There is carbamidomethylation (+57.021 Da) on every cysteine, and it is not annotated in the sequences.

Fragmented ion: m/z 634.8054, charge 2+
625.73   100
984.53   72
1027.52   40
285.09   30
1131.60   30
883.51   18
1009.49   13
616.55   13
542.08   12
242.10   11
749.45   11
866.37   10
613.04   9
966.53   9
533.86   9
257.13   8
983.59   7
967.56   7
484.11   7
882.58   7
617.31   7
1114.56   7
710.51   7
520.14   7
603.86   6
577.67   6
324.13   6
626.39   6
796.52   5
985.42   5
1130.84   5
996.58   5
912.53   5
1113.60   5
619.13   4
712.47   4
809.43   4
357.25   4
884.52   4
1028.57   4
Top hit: HFTSYIYDSK(+8)
Assignment confidence: high, 99%
Runners-up: none in contention
Mass error: -0.2 ppm
Matched intensity: 72%
Bonds covered: 7 of 9
Labelled peaks: 625.73 -> precursor-H2O 2+; 984.53 -> y8; 1027.52 -> b8; 285.09 -> b2; 1131.60 -> y9; 883.51 -> y7; 1009.49 -> b8-H2O; 242.10 -> y2; 749.45 -> b6; 866.37 -> y7-NH3; 966.53 -> y8-H2O; 257.13 -> a2; 796.52 -> y6; 985.42 -> y8 M+1; 912.53 -> b7; 1113.60 -> y9-H2O; 357.25 -> y3; 1028.57 -> b8 M+1

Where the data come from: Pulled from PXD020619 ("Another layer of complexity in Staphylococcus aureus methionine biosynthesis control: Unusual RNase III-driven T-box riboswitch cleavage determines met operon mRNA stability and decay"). Sample from Staphylococcus aureus subsp. aureus str. Newman. Conditions of this sample: strain: Newman; material: cells; medium: chemically defined medium without methionine; treatment: methionine addition after methionine deprivation; dose: 10 mM methionine. Protein digestion was performed with trypsin. The fragment scans are low resolution (about ±0.5 m/z).